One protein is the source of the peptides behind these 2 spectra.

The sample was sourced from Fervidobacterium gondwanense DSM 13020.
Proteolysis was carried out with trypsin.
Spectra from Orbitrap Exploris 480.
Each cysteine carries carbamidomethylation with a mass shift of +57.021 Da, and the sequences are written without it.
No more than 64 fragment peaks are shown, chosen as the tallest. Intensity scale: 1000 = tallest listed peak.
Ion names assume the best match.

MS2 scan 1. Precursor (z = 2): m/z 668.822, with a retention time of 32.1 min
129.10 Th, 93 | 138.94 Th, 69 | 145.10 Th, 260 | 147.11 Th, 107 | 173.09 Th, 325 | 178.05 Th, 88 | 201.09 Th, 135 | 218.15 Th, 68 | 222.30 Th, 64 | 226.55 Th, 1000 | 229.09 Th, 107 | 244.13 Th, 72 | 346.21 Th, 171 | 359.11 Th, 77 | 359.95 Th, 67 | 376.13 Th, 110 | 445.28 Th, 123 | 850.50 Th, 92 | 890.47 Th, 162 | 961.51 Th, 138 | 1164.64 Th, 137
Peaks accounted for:
  147.11 y1
  218.15 y2
  346.21 y4
  445.28 y5
  890.47 y9
  961.51 y10
  229.09 b2
  376.13 b3
  129.10 y1-H2O
  359.11 b3-NH3
Possible sequences:
1) NNM[+15.9949]ANSLMVGAAK (confidence 99%)

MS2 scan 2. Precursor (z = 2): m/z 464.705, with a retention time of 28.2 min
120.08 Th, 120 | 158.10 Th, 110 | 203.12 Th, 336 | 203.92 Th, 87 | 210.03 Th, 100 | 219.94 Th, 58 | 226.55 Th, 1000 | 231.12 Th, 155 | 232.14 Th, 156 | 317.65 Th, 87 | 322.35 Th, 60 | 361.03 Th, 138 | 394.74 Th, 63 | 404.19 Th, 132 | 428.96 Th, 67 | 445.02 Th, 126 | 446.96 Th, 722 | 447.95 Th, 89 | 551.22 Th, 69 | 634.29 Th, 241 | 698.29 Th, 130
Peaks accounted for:
  232.14 y2
  404.19 y4
  551.22 y5
  698.29 y6
  231.12 b2
  634.29 y6-CH4SO
  203.12 a2
  120.08 immonium F
Possible sequences:
1) MVFM[+15.9949]GDGR (confidence 99%)

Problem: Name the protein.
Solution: Ornithine carbamoyltransferase (SAMN02745226_01553, A0A1M7T590).

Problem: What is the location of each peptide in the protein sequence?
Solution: MVFMGDGR (158-165), NNMANSLMVGAAK (166-178).

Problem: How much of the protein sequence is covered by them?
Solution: They account for 21 of the protein's 313 residues (7%).